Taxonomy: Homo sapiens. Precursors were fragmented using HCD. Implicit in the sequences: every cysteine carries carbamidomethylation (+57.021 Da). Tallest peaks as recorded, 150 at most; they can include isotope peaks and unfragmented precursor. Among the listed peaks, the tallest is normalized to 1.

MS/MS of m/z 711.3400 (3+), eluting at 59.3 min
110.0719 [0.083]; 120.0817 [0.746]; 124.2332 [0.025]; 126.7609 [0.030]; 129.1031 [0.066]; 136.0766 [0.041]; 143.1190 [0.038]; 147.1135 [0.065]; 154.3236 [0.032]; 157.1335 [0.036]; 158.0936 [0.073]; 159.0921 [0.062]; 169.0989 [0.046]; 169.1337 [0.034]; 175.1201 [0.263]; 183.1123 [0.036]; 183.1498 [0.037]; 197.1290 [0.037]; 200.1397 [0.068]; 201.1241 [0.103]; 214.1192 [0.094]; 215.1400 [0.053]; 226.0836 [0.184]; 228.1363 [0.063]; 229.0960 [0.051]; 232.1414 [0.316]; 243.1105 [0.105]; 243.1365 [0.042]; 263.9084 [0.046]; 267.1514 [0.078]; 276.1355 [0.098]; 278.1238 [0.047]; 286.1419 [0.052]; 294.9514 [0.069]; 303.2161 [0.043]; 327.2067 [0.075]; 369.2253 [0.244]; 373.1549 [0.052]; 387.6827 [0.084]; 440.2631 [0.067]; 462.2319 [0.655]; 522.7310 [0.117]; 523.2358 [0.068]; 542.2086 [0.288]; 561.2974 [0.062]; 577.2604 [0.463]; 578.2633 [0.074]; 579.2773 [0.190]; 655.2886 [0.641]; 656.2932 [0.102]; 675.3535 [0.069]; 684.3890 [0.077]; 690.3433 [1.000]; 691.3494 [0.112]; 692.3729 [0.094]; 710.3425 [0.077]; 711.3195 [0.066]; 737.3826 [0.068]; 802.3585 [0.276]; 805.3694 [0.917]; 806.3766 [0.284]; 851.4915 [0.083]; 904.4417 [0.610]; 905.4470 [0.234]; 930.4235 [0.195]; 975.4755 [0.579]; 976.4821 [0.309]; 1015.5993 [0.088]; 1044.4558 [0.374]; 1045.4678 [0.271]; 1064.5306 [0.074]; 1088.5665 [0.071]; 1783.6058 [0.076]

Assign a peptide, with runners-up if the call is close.
SAHMDIFQNLAVDLDTEGR, secure, 99%

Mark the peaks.
175.1201 is y1; 232.1414 is y2; 462.2319 is y4; 577.2604 is y5; 690.3433 is y6; 805.3694 is y7; 904.4417 is y8; 975.4755 is y9; 1088.5665 is y10; 542.2086 is b5; 655.2886 is b6; 802.3585 is b7; 930.4235 is b8; 1044.4558 is b9; 522.7310 is b9^2; 579.2773 is b10^2; 158.0936 is y1-NH3; 278.1238 is b3-H2O; 200.1397 is int. NL-CO; 228.1363 is int. NL; 243.1105 is int. QN; 276.1355 is int. FQ; 286.1419 is int. AVD; 110.0719 is immonium H; 120.0817 is immonium F; 523.2358 is b9^2 iso1; 578.2633 is y5 iso1; 656.2932 is b6 iso1; 691.3494 is y6 iso1; 806.3766 is y7 iso1; 905.4470 is y8 iso1; 976.4821 is y9 iso1; 1045.4678 is b9 iso1

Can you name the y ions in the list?
y1, y2, y4, y5, y6, y7, y8, y9 and y10.